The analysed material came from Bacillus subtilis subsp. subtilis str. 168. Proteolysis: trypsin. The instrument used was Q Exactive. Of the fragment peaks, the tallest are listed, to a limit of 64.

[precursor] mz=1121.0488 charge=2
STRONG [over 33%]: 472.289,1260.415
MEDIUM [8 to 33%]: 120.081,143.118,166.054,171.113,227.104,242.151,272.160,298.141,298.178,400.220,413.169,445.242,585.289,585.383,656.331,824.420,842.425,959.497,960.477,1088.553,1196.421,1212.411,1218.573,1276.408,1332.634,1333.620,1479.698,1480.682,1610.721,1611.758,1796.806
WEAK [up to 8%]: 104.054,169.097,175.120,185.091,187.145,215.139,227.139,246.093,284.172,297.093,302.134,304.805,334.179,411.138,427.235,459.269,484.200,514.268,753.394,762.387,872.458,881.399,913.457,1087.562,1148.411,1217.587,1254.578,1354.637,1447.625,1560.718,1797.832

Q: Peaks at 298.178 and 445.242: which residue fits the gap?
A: The gap equals 147.064 and corresponds to phenylalanine (F), which has a residue mass of 147.068.

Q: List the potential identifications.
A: SPLFSVMFNMQNMEIPSLR
Match confidence: 99%

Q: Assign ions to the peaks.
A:
- 175.120: y(1)
- 472.289: y(4)
- 585.383: y(5)
- 959.497: y(8)
- 1087.562: y(9)
- 1218.573: y(10)
- 1332.634: y(11)
- 1479.698: y(12)
- 1610.721: y(13)
- 185.091: b(2)
- 298.178: b(3)
- 445.242: b(4)
- 762.387: b(7)
- 427.235: b(4)-H2O
- 514.268: b(5)-H2O
- 104.054: imm M
- 120.081: imm F

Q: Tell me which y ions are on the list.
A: y1, y4, y5, y8, y9, y10, y11, y12 and y13.